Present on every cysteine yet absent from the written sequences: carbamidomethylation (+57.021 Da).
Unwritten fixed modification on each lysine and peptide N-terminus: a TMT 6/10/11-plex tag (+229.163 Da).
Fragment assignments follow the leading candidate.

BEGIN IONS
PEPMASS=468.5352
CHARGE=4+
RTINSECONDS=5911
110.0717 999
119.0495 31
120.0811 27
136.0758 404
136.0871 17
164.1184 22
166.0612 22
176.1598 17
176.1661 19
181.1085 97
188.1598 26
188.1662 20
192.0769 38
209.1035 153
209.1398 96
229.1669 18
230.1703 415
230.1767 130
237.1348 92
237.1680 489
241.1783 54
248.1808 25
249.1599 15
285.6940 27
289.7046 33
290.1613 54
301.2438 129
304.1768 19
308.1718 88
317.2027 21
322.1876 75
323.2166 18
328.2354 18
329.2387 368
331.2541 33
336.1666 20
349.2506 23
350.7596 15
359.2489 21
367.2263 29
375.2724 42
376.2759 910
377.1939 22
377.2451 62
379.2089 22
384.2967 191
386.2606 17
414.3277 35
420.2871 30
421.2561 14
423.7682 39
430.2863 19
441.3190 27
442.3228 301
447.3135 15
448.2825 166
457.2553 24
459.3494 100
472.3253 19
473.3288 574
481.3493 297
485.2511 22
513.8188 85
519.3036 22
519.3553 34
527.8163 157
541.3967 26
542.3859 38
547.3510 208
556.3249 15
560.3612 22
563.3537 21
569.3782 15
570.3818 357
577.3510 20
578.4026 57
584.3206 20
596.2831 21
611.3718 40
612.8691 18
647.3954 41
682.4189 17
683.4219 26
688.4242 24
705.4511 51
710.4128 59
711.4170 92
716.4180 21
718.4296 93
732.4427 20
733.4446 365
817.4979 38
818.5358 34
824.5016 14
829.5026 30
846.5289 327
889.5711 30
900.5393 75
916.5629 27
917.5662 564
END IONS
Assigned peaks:
110.0717  imm H
136.0758  imm Y
181.1085  internal AH-CO
209.1035  internal AH
209.1398  internal HV-CO
230.1703  cleaved tag
237.1348  internal HV
237.1680  y2^2
301.2438  a1
308.1718  internal AHV
322.1876  internal LAH
329.2387  b1
359.2489  y1-NH3
376.2759  y1
379.2089  internal AHVA
414.3277  a2
421.2561  internal LAHV
442.3228  b2
473.3288  y2
485.2511  internal YLAH
519.3036  b7-NH3^2
527.8163  b7^2
542.3859  a3
560.3612  y3
570.3818  b3
577.3510  b8^2
612.8691  b9^2
647.3954  y4
705.4511  a4
716.4180  b4-NH3
718.4296  y5
733.4446  b4
817.4979  y6
818.5358  a5
829.5026  b5-NH3
846.5289  b5
889.5711  a6
900.5393  b6-NH3
917.5662  b6
Sequence: VIQYLAHVASSPK
Estimated probability: 0.99
Other possibilities: none
Modified residues: only the fixed ones; Chemical formula: C81[13C]8H145N19[15N]2O22; Intensity explained: 74%; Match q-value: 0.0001; Protein match: Myosin-14 (MYH14, Q7Z406); Location: 211-223; Neutral mass: 1870.112 Da; Residues the ladder does not order: none

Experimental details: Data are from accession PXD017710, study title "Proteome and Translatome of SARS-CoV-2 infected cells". The sample originates from Homo sapiens. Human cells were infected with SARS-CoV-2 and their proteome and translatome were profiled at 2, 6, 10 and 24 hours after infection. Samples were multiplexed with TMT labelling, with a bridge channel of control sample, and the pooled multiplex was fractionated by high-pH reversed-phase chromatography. The protease used was trypsin. Acquisition details: instrument Q Exactive HF, fragmentation HCD.